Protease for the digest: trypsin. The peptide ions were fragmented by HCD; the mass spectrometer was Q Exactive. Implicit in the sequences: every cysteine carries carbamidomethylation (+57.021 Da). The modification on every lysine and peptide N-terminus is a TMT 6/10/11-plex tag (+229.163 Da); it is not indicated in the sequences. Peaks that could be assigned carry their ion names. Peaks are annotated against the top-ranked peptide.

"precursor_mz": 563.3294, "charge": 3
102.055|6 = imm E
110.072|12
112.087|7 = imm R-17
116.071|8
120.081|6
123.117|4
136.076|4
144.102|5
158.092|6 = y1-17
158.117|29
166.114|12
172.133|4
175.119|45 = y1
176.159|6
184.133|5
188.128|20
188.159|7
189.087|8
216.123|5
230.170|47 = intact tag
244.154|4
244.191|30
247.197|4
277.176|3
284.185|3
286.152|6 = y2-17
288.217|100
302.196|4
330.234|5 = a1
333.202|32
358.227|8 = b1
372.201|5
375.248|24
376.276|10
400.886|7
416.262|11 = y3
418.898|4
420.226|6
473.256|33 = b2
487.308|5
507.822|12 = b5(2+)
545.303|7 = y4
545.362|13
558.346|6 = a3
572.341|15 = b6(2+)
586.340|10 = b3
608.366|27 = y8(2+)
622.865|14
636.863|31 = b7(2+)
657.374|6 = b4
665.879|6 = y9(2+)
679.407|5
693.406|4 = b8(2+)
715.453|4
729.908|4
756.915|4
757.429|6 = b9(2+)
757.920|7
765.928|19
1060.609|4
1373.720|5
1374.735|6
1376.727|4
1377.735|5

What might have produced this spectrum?
QDLAKEEIQR, firm, 99%